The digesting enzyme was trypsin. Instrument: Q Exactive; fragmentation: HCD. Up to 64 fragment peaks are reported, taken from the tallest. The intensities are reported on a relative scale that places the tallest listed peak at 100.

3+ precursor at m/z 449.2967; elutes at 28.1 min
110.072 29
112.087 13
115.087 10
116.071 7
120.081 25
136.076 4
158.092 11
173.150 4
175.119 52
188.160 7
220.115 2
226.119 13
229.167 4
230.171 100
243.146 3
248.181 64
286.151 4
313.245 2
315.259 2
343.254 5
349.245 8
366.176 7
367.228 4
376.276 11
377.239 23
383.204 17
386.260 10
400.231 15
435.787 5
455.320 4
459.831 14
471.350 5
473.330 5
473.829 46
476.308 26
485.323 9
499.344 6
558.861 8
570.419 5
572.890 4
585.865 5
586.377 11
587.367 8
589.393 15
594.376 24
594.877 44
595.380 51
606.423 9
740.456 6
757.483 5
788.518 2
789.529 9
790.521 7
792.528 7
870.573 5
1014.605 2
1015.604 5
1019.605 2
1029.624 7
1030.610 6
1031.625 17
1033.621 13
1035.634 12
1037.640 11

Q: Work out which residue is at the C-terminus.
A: Arginine, R.

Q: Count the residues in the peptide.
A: Length: 7 residues.

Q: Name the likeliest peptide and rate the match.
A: [+229.1629]-FVLK[+229.1629]PQR (confidence 99%)

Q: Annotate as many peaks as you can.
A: imm(R-NH3) 112.09, imm(F) 120.08, y1-NH3 158.09, y1 175.12, cleaved tag 230.17, y2-NH3 286.15, a1 349.25, b1 377.24, y3-NH3 383.20, y3 400.23, y5++ 435.79, b4++ 473.83, b2 476.31, y6++ 485.32, internal-VLK[+229.1629] 570.42, b3 589.39, y4-NH3 740.46, y4 757.48, y5 870.57

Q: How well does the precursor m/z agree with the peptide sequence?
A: Error +2.6 ppm vs. calculated m/z 449.2955.

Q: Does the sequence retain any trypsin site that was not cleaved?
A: Missed sites: 0.